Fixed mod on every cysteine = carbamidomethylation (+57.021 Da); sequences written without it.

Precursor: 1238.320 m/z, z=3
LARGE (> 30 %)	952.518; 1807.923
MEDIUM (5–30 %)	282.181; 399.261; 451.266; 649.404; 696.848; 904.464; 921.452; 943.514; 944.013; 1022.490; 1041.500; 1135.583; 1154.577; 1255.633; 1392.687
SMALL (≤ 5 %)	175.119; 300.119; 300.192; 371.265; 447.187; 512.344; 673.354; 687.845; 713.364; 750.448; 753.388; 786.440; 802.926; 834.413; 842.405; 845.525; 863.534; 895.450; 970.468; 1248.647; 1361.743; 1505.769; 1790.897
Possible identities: {"LSTYQTDFILVREQDLSVVIHTLAQEFDIYR": 0.90}
Modifications: none; Elemental formula: C169H262N42O52; Share of listed intensity explained: 59%; Residues whose order the peaks leave open: L1-D15, L16-V18, F27-D28, I29-Y30
Peak annotations: 952.52 -> y16^2+, 1392.69 -> y11, 1255.63 -> y10, 944.01 -> y16-NH3^2+, 943.51 -> y16-H2O^2+, 1041.50 -> y8, 399.26 -> internal LSVV, 1154.58 -> y9, 696.85 -> y11^2+, 451.27 -> y3, 282.18 -> internal LSV-H2O, 300.19 -> internal LSV, 1505.77 -> y12, 970.47 -> y7, 175.12 -> y1, 753.39 -> y12^2+, 687.85 -> y11-H2O^2+, 842.41 -> y6, 713.36 -> y5, 802.93 -> y13^2+

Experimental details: Sample source (organism): Homo sapiens. Fragmentation was carried out by HCD.